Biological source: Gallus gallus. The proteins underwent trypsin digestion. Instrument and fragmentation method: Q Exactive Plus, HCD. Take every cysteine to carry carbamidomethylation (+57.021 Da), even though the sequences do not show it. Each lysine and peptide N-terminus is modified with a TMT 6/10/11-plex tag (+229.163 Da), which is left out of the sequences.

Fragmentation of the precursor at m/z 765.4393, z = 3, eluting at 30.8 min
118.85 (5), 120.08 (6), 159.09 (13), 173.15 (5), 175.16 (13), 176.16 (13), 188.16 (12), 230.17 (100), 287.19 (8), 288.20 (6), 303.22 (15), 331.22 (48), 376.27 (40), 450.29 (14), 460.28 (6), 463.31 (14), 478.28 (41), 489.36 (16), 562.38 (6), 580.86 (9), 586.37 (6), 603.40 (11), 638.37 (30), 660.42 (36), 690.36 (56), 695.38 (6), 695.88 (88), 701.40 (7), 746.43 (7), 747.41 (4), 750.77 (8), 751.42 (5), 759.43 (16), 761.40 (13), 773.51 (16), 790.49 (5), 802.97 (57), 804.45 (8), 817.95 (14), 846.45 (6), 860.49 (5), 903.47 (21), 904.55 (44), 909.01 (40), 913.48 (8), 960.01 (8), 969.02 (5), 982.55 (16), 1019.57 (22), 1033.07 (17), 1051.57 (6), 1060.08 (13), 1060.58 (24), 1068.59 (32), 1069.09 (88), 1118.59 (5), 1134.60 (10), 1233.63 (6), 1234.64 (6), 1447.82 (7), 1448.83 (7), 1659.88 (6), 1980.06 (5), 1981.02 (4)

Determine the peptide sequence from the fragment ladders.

Precursor (3+) at m/z 765.4393: neutral mass 2293.296 Da.

We read the y series from the C-terminus, starting from water plus a proton (19.018):
y1 376.27: +357.25 = K(+229.16)
y2 489.36: +113.09 = L/I
y3 603.40: +114.04 = N
y4 660.42: +57.02 = G
y5 773.51: +113.09 = L/I
y6 904.55: +131.04 = M
y7 1019.57: +115.02 = D
y8 1134.60: +115.03 = D
Gap between the last y ion and the whole peptide (MH+): 1159.70 = a gap of unknown composition

b series from the N-terminal end, starting value H+ (1.007):
b1 331.22: +330.21 = T with the terminal +229.16
b2 478.28: +147.06 = F
b4 690.36: +212.08 = tentatively D + P, order unknown

Between the cleavages of b 690.36 and y 1134.60, by the precursor mass: 470.35 = tentatively K(+229.16) + L/I, order unknown

From these steps alone: TF[gap 212.08][gap 470.35]DDMLGNLK. Mass does not tell L from I, so L stands for either.

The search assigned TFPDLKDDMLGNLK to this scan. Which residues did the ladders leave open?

212.08 Da is PD, whose residues add up to 212.080.
470.35 Da is LK[TMT6plex], whose residues add up to 470.342.
Total: 2293.296 Da calculated, 2293.296 Da from the precursor.

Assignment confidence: very high
Fragment ions:
376.27  y1
489.36  y2
603.40  y3
660.42  y4
773.51  y5
904.55  y6
1019.57  y7
1134.60  y8
746.43  y9++
802.97  y10++
860.49  y11++
909.01  y12++
982.55  y13++
331.22  b1
478.28  b2
690.36  b4
580.86  b6++
638.37  b7++
695.88  b8++
761.40  b9++
817.95  b10++
846.45  b11++
903.47  b12++
960.01  b13++
586.37  y3-NH3
460.28  b2-H2O
303.22  a1
450.29  a2
759.43  precursor-H2O+++
701.40  int(DLKD)
913.48  int(PDLKDD)
120.08  immonium F
230.17  intact tag